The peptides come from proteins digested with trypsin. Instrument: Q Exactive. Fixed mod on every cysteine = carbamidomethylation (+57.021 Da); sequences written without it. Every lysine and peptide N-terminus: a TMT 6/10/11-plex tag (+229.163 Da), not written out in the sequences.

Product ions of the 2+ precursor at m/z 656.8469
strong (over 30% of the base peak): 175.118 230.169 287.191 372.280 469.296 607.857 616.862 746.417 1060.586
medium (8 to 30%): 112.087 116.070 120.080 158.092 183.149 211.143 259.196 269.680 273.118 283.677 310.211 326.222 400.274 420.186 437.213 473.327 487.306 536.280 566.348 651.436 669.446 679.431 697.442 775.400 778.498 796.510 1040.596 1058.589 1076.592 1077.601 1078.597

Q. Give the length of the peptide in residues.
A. 9 residues.

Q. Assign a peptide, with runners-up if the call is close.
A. GIS[+79.9663]PIVFDR
ID confidence: 99%

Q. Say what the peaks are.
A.
* 175.12 = y_1
* 469.30 = b_3-H3PO4
* 607.86 = p-H3PO4^2
* 230.17 = whole tag
* 746.42 = y_6
* 287.19 = b_1
* 372.28 = a_2
* 679.43 = b_5-H3PO4
* 120.08 = immonium F
* 211.14 = internal PI
* 400.27 = b_2
* 566.35 = b_4-H3PO4
* 183.15 = internal PI-CO
* 273.12 = y_2-NH3
* 420.19 = y_3-NH3
* 259.20 = a_1
* 158.09 = y_1-NH3
* 536.28 = y_4
* 778.50 = b_6-H3PO4
* 437.21 = y_3
* 112.09 = immonium R-NH3
* 310.21 = internal PIV
* 1040.60 = b_8-H3PO4

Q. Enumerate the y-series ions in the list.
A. y1, y3, y4 and y6.